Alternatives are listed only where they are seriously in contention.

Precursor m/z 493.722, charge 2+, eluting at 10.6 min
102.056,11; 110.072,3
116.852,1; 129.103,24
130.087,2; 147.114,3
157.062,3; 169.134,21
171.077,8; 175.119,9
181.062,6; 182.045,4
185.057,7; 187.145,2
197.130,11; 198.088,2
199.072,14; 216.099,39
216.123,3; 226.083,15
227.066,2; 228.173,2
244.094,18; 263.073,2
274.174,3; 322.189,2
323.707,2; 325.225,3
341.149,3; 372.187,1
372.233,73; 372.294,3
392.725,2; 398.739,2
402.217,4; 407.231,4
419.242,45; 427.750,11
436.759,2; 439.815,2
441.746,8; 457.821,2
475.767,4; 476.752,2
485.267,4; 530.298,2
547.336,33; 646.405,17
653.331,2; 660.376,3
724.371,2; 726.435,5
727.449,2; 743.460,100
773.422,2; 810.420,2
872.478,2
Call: DM[Oxidation]AVM[Oxidation]PYK
Conf.: high
Elemental formula: C42H67N9O14S2 | Theoretical neutral mass: 985.4249 Da | Intensity explained: 10% | Bond coverage: 4 of 7 | Source protein: Iron-sulfur cluster biogenesis chaperone, mitochondrial (SSQ1, Q05931) | Location: 123-130 | Order taken from the database: D1-M2, V4-M5, P6-Y7
Fragment matches: 129.10 y1-18 | 130.09 y1-17 | 147.11 y1 | 199.07 b2-64 | 263.07 b2 | 407.23 y3 | 653.33 y5 | 660.38 y6-64 | 724.37 y6
Probable co-eluting peptide: NEPVKPFR/2 at m/z 493.78, with 175.12 y1 | 244.09 b2 | 322.19 y2 | 341.15 b3 | 419.24 y3 | 547.34 y4 | 646.41 y5 | 743.46 y6

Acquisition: Organism: Saccharomyces cerevisiae. Sample details: material: mitochondria; genotype: wild type; method: Orbitrap Exploris 480, DDA positive mode. The digestion used trypsin. Peptides were fragmented with HCD.